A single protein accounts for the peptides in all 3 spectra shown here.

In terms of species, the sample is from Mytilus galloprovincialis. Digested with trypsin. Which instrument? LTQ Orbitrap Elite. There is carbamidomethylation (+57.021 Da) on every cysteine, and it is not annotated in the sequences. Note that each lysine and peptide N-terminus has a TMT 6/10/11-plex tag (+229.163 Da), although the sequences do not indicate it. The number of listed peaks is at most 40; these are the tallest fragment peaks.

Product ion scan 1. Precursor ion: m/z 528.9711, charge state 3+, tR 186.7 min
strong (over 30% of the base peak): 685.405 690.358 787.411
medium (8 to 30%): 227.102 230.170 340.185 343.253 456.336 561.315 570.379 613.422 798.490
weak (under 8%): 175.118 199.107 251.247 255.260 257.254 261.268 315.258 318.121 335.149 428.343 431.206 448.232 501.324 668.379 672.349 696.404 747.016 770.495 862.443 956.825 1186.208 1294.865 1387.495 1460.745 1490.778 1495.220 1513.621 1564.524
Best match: LINDLPELLCR (very high)
Peak assignments:
| m/z | ion |
|---|---|
| 175.118 | y1 |
| 199.107 | internal PE-CO |
| 227.102 | internal PE |
| 230.170 | cleaved tag |
| 315.258 | a1 |
| 318.121 | y2-NH3 |
| 335.149 | y2 |
| 340.185 | internal LPE |
| 343.253 | b1 |
| 428.343 | a2 |
| 431.206 | y3-NH3 |
| 448.232 | y3 |
| 456.336 | b2 |
| 561.315 | y4 |
| 570.379 | b3 |
| 668.379 | b4-NH3 |
| 672.349 | y5-H2O |
| 685.405 | b4 |
| 690.358 | y5 |
| 770.495 | a5 |
| 787.411 | y6 |
| 798.490 | b5 |

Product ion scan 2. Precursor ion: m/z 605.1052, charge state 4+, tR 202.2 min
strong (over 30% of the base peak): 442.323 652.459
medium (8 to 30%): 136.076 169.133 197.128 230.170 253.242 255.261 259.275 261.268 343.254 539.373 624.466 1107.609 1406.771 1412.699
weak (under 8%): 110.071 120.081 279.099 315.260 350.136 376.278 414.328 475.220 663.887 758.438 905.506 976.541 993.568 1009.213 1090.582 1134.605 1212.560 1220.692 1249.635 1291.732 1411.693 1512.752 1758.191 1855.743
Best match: LVPIPVYDALNAFENRK (very high)
Peak assignments:
| m/z | ion |
|---|---|
| 120.081 | imm(F) |
| 136.076 | imm(Y) |
| 169.133 | internal VP-CO |
| 197.128 | internal VP |
| 230.170 | cleaved tag |
| 279.099 | internal YD |
| 315.260 | a1 |
| 343.254 | b1 |
| 350.136 | internal YDA |
| 376.278 | y1 |
| 414.328 | a2 |
| 442.323 | b2 |
| 475.220 | internal PVYD |
| 539.373 | b3 |
| 624.466 | a4 |
| 652.459 | b4 |
| 758.438 | y4-NH3 |
| 905.506 | y5-NH3 |
| 976.541 | y6-NH3 |
| 993.568 | y6 |
| 1090.582 | y7-NH3 |
| 1107.609 | y7 |
| 1220.692 | y8 |
| 1291.732 | y9 |
| 1406.771 | y10 |

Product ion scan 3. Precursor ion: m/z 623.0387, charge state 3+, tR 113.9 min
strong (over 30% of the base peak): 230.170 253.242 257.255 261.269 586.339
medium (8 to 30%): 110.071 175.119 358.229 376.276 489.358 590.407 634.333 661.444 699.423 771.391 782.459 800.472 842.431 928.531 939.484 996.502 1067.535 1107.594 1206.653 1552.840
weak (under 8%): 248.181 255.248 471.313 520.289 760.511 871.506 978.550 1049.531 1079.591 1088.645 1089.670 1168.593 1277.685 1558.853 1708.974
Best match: KMMEEVATIK (very high)
Peak assignments:
| m/z | ion |
|---|---|
| 230.170 | cleaved tag |
| 376.276 | y1 |
| 489.358 | y2 |
| 590.407 | y3 |
| 661.444 | y4 |
| 760.511 | y5 |
| 978.550 | b4 |
| 1079.591 | a5 |
| 1107.594 | b5 |
| 1206.653 | b6 |

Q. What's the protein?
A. Programmed cell death 6-interacting protein (MGAL_10B068196, A0A8B6D9E3).

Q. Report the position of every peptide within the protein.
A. LVPIPVYDALNAFENRK (360-376), LINDLPELLCR (439-449), KMMEEVATIK (557-566).

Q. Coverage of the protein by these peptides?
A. 4% (38 of 883 residues).